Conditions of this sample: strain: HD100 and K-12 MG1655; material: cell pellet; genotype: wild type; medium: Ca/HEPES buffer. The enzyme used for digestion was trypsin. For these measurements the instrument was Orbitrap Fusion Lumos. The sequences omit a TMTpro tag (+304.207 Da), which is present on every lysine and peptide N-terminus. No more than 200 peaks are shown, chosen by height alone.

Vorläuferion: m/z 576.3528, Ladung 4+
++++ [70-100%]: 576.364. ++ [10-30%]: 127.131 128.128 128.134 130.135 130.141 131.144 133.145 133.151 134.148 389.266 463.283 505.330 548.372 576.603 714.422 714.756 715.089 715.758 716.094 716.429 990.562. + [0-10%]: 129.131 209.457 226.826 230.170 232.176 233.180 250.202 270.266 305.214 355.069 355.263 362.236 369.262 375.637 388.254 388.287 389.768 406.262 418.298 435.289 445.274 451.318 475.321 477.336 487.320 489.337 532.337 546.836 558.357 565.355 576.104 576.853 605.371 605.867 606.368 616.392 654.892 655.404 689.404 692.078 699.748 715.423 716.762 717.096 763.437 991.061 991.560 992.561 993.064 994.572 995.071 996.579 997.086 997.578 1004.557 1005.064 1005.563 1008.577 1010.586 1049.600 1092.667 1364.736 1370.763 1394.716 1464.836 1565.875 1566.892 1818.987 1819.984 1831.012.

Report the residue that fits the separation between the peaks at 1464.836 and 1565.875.
Delta = 101.039; match: threonine (T) (residue mass 101.048).

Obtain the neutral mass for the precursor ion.
Using (m/z − 1.00728) × 4, the mass is 2301.382 Da.

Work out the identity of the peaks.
{"133.145": "tag reporter", "134.148": "tag reporter", "130.141": "tag reporter", "130.135": "tag reporter", "127.131": "tag reporter", "131.144": "tag reporter", "389.266": "y4 2+", "133.151": "tag reporter", "128.128": "tag reporter", "128.134": "tag reporter", "129.131": "tag reporter", "226.826": "y3 3+", "605.867": "b6 2+", "546.836": "y7 2+", "763.437": "b9 2+", "305.214": "whole tag", "389.768": "y4 2+ iso1", "369.262": "b1 2+", "655.404": "b7 2+", "1092.667": "y7", "606.368": "b6 2+ iso1", "1565.875": "y12", "689.404": "y10 2+", "1464.836": "y11"}

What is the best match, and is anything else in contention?
KTSGIDVTDVAKR
ID confidence: confident, 99%

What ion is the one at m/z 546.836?
The ion observed at m/z 546.836 is y7 2+. It represents the last 7 residues (VTDVAKR), charge 2+.